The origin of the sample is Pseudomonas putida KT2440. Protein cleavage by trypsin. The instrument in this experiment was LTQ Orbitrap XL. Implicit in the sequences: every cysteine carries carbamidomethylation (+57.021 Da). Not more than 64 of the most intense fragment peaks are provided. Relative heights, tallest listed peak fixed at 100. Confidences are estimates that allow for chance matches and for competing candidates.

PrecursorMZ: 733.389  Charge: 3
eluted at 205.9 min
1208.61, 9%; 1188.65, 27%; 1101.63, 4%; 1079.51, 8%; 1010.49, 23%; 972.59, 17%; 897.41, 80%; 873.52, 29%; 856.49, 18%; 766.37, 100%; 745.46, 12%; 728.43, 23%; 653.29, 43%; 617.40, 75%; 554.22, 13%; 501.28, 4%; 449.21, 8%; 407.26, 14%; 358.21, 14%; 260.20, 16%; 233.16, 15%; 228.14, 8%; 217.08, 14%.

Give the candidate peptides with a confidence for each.
1. DAHTEVLMISEVQQPLFIK (confidence 0.99)

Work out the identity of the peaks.
b7 766.37
b8 897.41
y5 617.40
b6 653.29
y7 873.52
y10 1188.65
y6-NH3 728.43
b9 1010.49
y7-NH3 856.49
y8 972.59
y2 260.20
int. SE 217.08
int. PLF 358.21
y3 407.26
b5 554.22
y6 745.46
int. VQ 228.14
b8++ 449.21
b10-H2O 1079.51
y9 1101.63

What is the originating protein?
Lipopolysaccharide glucosyltransferase I (waaG, Q88QZ1), residues 135 to 153.

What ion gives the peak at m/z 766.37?
m/z 766.37: b7, the first 7 residues (DAHTEVL), charge 1+.

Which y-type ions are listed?
y2, y3, y5, y6, y7, y8, y9 and y10.

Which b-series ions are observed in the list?
b5, b6, b7, b8 and b9.